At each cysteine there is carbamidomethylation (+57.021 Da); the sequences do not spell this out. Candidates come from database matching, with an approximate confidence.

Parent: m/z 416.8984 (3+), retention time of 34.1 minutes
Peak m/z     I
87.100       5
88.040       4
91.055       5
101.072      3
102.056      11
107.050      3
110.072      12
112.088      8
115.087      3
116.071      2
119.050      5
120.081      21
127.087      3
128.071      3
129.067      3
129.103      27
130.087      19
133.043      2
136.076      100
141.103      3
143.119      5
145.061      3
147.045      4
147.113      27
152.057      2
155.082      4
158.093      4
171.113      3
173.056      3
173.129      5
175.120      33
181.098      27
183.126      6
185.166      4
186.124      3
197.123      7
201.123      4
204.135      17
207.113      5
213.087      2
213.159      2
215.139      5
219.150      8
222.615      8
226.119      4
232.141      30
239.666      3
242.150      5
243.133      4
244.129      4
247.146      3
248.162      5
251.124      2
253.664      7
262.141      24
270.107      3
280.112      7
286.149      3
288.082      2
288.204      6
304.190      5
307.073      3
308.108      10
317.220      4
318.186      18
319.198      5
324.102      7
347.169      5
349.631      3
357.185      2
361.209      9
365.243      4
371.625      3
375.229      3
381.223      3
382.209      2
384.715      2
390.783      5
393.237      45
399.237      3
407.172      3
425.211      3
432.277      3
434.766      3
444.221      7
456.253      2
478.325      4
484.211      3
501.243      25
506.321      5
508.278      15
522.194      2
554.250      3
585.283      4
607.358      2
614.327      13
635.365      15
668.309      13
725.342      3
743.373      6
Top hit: RVHIEIGPDGR [high, 99%]
Mods: none
Calculated mass: 1247.6735 Da
Precursor mass error: -0.1 ppm
Bond coverage: 8 of 10
Observed mass: 1247.673 Da
Cleavage: one end was not made by the enzyme
Residues the ladder does not order: R1-H3
Marked peaks:
- 88.040: immonium D
- 102.056: immonium E
- 110.072: immonium H
- 112.088: immonium R-NH3
- 158.093: y1-NH3
- 175.120: y1
- 197.123: b3²⁺
- 222.615: y4²⁺
- 232.141: y2
- 251.124: y5²⁺
- 253.664: b4²⁺
- 318.186: b5²⁺
- 347.169: y3
- 365.243: a3
- 375.229: b3-H2O
- 393.237: b3
- 444.221: y4
- 478.325: a4
- 501.243: y5
- 506.321: b4
- 614.327: y6
- 635.365: b5
- 743.373: y7

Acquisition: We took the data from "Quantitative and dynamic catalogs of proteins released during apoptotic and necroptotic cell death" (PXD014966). Sample origin: Homo sapiens. The study maps proteins released by human myeloid cells undergoing TNF-induced apoptosis or necroptosis using label-free proteomics in time-course experiments. These runs are total proteomes of cells treated with vehicle, a caspase inhibitor, or TNF plus a SMAC mimetic for 1 to 7 hours. Conditions of this sample: time: 7 h; method: label-free. Enzyme used for proteolysis: trypsin. MS/MS fragmentation: HCD.